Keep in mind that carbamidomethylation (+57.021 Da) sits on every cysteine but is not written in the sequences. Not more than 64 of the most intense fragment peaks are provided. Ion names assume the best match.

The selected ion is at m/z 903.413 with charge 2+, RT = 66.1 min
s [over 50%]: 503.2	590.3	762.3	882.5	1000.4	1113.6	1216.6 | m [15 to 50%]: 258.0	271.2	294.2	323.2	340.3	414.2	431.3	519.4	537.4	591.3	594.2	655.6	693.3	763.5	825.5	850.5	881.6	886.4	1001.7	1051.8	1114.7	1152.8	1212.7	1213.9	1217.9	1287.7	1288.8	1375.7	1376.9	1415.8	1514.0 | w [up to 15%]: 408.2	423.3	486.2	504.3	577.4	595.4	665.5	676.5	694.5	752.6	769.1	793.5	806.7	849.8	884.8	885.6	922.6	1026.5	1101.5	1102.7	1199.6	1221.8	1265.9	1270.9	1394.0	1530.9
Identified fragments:
y4 519.4
y5 +A 590.3
y7 +GD 762.3
y9 +TH 1000.4
y10 +I 1113.6
y11 +V 1212.7
y12 +Y 1375.7
b2 +[+43.0058]-NI 271.2
b3 +C 431.3
b4 +Y 594.2
b5 +V 693.3
b9 1101.5
b10 +D 1216.6
b11 +A 1287.7
b12 +K 1415.8
b13 +D 1530.9
b3-NH3 414.2
b4-NH3 577.4
b5-NH3 676.5
b8-H2O 1026.5
b10-NH3 1199.6
a5 665.5
y5 13C 591.3
b4 13C 595.4
y7 13C 763.5
y10 13C 1114.7
y11 13C 1213.9
b11 13C 1288.8
y12 13C 1376.9
Rank 1: [+43.0058]-NICYVITHGDAKDQE, probability 70%

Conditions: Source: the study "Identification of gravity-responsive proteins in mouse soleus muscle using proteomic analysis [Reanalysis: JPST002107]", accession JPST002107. Sampled organism(s): Mus musculus. Digestion of the proteins employed trypsin. Setup: LTQ Orbitrap Elite, CID. MS2 resolution: low (0.5 m/z tolerance).